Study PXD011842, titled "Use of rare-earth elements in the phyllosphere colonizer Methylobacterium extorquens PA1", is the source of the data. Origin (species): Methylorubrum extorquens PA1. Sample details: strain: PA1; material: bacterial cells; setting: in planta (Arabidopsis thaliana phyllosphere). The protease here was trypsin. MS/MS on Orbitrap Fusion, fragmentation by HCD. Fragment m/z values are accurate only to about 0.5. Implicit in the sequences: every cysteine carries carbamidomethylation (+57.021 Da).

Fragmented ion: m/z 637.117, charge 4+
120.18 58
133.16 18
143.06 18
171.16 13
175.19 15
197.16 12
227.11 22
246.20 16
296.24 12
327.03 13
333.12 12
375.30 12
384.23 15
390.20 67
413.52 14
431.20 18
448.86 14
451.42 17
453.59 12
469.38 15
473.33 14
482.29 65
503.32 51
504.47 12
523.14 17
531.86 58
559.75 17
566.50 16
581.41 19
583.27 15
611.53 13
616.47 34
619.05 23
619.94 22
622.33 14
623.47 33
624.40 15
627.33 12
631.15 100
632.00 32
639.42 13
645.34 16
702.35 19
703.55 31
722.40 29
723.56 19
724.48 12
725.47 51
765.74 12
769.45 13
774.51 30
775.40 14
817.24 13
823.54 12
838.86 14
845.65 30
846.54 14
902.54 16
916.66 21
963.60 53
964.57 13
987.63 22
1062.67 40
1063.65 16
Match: GTLHPLTTAAVVAGVGLAAAASLLGGTR (0.99)
PTMs: none
Formula: C112H193N33O34
Theoretical neutral mass: 2544.4388 Da
Bonds covered: 14 of 27
Residues whose order the peaks leave open: G1-A10, A13-G14, V15-L17, G26-T27
Annotation: 175.19 y1 | 333.12 y3 | 390.20 y4 | 482.29 b10++ | 503.32 y5 | 504.47 y5 isotope | 531.86 b11++ | 581.41 b12++ | 616.47 y6 | 645.34 b14++ | 703.55 y7 | 774.51 y8 | 775.40 y8 isotope | 845.65 y9 | 846.54 y9 isotope | 916.66 y10 | 963.60 b10 | 964.57 b10 isotope | 987.63 y11 | 1062.67 b11 | 1063.65 b11 isotope